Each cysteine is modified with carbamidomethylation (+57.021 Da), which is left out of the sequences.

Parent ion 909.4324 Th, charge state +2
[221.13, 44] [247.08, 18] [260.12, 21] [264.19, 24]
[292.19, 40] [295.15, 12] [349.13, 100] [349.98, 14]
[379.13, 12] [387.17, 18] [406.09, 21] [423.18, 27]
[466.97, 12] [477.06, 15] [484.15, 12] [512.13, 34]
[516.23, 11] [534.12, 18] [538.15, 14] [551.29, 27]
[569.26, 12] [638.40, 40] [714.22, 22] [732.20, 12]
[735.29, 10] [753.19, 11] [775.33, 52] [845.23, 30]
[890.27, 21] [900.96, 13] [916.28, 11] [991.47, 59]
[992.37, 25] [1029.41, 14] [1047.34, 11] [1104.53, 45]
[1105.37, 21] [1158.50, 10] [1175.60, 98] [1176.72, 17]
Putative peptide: GYQYMAITDHSQYLK
Reliability: 0.99
Runners-up: none
Mods: none
Mass error: +2.7 ppm
Share of listed intensity explained: 69%
Bonds covered: 12 of 14
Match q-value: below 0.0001
Protein's organism: Bacillus subtilis
Neutral mass: 1816.850 Da
Order not shown by the fragments: G1-Y2, L14-K15
Peak assignments:
260.12 y2
423.18 y3
551.29 y4
638.40 y5
775.33 y6
890.27 y7
991.47 y8
1104.53 y9
1175.60 y10
735.29 y12 2+
221.13 b2
349.13 b3
512.13 b4
714.22 b6
406.09 y3-NH3
1158.50 y10-NH3
484.15 a4
992.37 y8 isotope
1105.37 y9 isotope
1176.72 y10 isotope

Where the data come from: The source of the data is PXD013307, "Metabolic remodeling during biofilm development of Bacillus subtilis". The analysed material came from Bacillus subtilis subsp. subtilis NCIB 3610 = ATCC 6051 = DSM 10. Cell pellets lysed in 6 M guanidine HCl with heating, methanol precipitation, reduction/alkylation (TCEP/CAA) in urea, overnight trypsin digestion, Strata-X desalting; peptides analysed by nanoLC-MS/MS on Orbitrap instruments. Protease for the digest: trypsin. The experiment used HCD for fragmentation. Low-resolution MS/MS; allow 0.5 m/z on fragment masses.